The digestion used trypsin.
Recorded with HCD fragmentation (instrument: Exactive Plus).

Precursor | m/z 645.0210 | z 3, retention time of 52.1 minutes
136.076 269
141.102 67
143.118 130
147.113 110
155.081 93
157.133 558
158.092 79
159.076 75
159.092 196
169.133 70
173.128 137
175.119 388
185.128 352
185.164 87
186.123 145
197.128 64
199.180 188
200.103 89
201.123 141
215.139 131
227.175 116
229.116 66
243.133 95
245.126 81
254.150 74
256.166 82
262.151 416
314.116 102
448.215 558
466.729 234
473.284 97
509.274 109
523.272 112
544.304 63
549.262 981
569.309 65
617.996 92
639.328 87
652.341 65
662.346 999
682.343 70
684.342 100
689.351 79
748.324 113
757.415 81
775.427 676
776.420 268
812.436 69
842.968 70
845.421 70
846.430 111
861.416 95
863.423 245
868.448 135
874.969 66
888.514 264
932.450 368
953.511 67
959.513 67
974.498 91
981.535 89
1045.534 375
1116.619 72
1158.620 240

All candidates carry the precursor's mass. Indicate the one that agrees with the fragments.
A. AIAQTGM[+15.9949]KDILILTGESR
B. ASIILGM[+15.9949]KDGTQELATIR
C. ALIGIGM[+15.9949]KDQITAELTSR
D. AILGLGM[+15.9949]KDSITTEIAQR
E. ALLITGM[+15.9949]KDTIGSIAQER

Option: A; peptide: AIAQTGM[+15.9949]KDILILTGESR.

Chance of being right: 0.99
Peak assignments: {"157.133": "a2", "158.092": "y1-NH3", "159.076": "TG internal", "175.119": "y1", "185.128": "b2", "197.128": "LT-H2O internal", "199.180": "IL-CO internal", "200.103": "AQ internal", "215.139": "LT internal", "227.175": "IL internal", "245.126": "y2-NH3", "256.166": "b3", "262.151": "y2", "448.215": "y4", "466.729": "b9++", "523.272": "b10++", "549.262": "y5", "662.346": "y6", "757.415": "y7-H2O", "775.427": "y7", "842.968": "y16-CH4SO++", "868.448": "b9-CH4SO", "874.969": "y16++", "888.514": "y8", "932.450": "b9", "981.535": "b10-CH4SO", "1045.534": "b10", "1116.619": "y10", "1158.620": "b11"}